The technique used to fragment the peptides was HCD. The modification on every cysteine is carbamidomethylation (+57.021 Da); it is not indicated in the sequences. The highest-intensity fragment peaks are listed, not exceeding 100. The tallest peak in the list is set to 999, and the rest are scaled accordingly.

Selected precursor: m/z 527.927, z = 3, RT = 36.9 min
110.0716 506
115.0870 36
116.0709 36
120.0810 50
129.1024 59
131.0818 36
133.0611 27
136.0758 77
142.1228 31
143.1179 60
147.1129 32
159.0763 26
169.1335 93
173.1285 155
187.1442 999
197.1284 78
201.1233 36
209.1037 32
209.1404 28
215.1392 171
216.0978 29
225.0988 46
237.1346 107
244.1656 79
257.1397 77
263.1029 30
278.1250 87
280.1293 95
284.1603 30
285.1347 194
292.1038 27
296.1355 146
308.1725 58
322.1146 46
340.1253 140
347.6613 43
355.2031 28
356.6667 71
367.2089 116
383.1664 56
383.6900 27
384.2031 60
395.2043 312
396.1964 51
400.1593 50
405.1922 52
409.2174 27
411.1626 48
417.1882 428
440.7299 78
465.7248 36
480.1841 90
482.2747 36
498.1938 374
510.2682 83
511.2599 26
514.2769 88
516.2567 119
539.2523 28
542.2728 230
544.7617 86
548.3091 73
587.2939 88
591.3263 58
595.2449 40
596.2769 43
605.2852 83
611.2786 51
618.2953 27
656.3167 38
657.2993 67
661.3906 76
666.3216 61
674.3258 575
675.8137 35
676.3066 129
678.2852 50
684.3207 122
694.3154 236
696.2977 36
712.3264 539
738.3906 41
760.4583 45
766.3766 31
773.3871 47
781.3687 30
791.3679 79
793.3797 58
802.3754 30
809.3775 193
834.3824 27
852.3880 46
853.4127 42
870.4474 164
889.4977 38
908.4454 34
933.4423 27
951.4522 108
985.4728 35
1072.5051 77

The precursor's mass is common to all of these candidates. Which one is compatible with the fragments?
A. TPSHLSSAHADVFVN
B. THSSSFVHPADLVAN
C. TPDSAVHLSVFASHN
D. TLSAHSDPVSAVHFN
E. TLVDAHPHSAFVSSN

D, sequence TLSAHSDPVSAVHFN. Matched b and y ion counts: 3 for A, 1 for B, 3 for C, 19 for D and 3 for E.

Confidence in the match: 99%
Ion assignments: 110.0716: imm(H); 120.0810: imm(F); 131.0818: internal-SA-CO; 133.0611: y1; 159.0763: internal-SA; 173.1285: internal-LS-CO; 187.1442: a2; 197.1284: b2-H2O; 201.1233: internal-LS; 209.1037: internal-AH; 209.1404: internal-VH-CO; 215.1392: b2; 225.0988: internal-HS; 237.1346: internal-VH; 257.1397: internal-HF-CO; 263.1029: y2-NH3; 278.1250: internal-SAH-H2O; 280.1293: y2; 284.1603: b3-H2O; 285.1347: internal-HF; 296.1355: internal-SAH; 308.1725: internal-AVH; 322.1146: internal-HSD-H2O; 340.1253: internal-HSD; 347.6613: b7-H2O^2; 356.6667: b7^2; 383.1664: internal-SAHS; 384.2031: internal-VHF; 395.2043: internal-SAVH; 400.1593: y3-NH3; 405.1922: b8^2; 409.2174: internal-LSAH; 411.1626: internal-AHSD; 417.1882: y3; 482.2747: a5; 510.2682: b5; 516.2567: y4; 587.2939: y5; 591.3263: internal-PVSAVH; 596.2769: y11-H2O^2; 605.2852: y11^2; 656.3167: y6-H2O; 657.2993: y6-NH3; 674.3258: y6; 675.8137: y13-NH3^2; 684.3207: y13^2; 694.3154: b7-H2O; 712.3264: b7; 773.3871: y7; 791.3679: b8-H2O; 809.3775: b8; 853.4127: y8-NH3; 870.4474: y8; 908.4454: b9; 985.4728: y9; 1072.5051: y10